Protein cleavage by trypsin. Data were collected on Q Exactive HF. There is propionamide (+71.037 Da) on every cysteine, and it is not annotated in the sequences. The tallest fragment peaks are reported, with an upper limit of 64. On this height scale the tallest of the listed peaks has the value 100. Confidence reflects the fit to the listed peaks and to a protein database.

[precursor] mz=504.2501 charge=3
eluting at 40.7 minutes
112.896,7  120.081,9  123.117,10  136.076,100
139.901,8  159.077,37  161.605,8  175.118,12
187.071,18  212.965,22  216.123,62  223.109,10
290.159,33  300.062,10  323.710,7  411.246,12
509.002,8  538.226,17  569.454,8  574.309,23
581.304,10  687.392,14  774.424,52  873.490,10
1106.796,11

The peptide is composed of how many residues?
The peptide is 14 residues long.

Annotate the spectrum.
136.08	imm Y
159.08	a2
175.12	y1
187.07	b2
411.25	y3
574.31	y4
581.30	y11++
687.39	y5
774.42	y6
873.49	y7

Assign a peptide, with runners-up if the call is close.
DAYSGGSVSLYHVR, confident

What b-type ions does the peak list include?
b2.

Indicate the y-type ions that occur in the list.
y1, y3, y4, y5, y6, y7 and y11.